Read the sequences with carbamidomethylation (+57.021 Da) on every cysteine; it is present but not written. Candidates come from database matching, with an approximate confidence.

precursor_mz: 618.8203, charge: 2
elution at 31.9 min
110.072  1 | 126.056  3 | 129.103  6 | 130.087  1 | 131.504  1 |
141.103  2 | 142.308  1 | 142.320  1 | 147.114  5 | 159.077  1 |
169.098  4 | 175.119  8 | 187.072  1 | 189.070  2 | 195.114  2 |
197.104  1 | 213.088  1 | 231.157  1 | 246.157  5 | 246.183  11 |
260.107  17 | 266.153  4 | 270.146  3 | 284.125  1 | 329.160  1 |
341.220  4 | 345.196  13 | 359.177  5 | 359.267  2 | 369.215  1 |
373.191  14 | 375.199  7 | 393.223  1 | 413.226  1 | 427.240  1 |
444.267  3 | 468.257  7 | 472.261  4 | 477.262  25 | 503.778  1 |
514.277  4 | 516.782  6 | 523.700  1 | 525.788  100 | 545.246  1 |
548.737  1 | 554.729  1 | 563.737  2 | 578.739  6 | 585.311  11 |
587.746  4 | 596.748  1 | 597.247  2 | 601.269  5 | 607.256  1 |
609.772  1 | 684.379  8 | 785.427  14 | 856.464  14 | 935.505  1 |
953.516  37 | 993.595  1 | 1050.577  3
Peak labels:
y1 +R 175.12
y3 +HT 413.23
y4 +T 514.28
y5 +A 585.31
y6 +V 684.38
y7 +T 785.43
y8 +A 856.46
y9 +P 953.52
y9^2+ 477.26
y10 +P 1050.58
y10^2+ 525.79
b2 +AD 187.07
b3 +P 284.13
y9-18 935.51
y9-18^2+ 468.26
y10-18^2+ 516.78
a2 159.08
int PA-28 141.10
int PA 169.10
int PP 195.11
int DP 213.09
int PPA 266.15
int PAT 270.15
int PATV 369.22
imm(H) 110.07
Best hit: ADPPATVATHTR
Conf.: 99%
Modified residues: none | Elemental formula: C52H85N17O18 | Calculated monoisotopic mass: 1235.6258 Da | Precursor mass error: +0.2 ppm | Bonds covered: 9 of 11 | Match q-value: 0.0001 | Protein: Splicing factor 3A subunit 1 (SHCRBa_261_O20_F_270, A0A059Q077) | Protein positions: 43-54 | Neutral mass: 1235.626 Da

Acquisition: Digestion protease: trypsin. Which instrument? Q Exactive.